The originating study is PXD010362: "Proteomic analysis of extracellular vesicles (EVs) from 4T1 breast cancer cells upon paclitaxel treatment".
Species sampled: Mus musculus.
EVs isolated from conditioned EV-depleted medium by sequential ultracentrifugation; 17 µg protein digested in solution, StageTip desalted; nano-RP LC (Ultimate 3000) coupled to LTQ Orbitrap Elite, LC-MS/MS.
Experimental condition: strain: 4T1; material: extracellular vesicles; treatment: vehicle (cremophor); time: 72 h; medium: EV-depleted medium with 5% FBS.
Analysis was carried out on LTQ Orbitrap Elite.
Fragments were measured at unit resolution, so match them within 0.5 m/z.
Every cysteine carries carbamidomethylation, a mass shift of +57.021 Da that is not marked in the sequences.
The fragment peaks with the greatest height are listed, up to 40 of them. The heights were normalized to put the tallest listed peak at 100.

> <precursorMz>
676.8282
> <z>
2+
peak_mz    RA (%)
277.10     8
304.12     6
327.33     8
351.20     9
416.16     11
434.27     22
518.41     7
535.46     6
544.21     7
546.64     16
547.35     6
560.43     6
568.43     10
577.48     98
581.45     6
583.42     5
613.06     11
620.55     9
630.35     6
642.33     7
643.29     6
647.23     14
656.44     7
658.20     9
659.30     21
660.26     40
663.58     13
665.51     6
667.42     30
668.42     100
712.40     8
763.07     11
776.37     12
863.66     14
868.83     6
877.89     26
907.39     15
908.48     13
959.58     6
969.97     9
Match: LFGKMEGSCPAR (99%)
PTMs: only the fixed ones
Formula: C57H93N17O17S2
Monoisotopic mass: 1351.6377 Da
Error: +3.1 ppm
From protein: Transferrin receptor protein 1 (Tfrc, Q62351)
Residues: 347-358
Taxon: Mus musculus
Precursor neutral mass: 1351.642 Da
Order taken from the database: G7-R12
Fragment matches: 518.41: y(9)^2; 546.64: y(10)^2; 560.43: b(5)-17; 577.48: b(5); 620.55: y(11)^2; 630.35: y(6)-17; 647.23: y(6); 776.37: y(7); 907.39: y(8)